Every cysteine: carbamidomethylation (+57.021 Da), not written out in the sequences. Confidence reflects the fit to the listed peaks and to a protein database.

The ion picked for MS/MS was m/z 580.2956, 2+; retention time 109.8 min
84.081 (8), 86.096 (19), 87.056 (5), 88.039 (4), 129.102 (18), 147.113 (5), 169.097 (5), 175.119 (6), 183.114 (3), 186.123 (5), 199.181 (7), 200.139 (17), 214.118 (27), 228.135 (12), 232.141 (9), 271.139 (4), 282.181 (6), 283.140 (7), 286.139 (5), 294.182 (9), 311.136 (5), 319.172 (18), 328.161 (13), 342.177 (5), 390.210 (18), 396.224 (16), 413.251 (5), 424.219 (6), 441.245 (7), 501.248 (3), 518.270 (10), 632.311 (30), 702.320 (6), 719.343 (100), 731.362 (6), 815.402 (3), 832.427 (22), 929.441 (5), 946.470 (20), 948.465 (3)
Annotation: {"719.343": "y7", "632.311": "y6", "214.118": "b3", "832.427": "y8", "946.470": "y9", "86.096": "Imm-L/I", "319.172": "y3", "390.210": "y4", "200.139": "internal NL-CO", "328.161": "b4", "228.135": "internal NL", "518.270": "y5", "232.141": "y2", "441.245": "b5", "424.219": "b5-NH3", "702.320": "y7-NH3", "175.119": "y1", "413.251": "a5", "186.123": "a3", "87.056": "a2", "929.441": "y9-NH3", "311.136": "b4-NH3", "271.139": "internal GVN", "815.402": "y8-NH3"}
Candidate sequences:
1. GGVNLSNQASGR, almost certain
Mods: none
Precursor error: +2.2 ppm
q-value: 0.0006
Measured neutral mass: 1158.577 Da

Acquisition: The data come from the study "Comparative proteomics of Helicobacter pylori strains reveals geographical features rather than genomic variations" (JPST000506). Recorded for this sample: organism: Helicobacter pylori. Digestion was done with trypsin.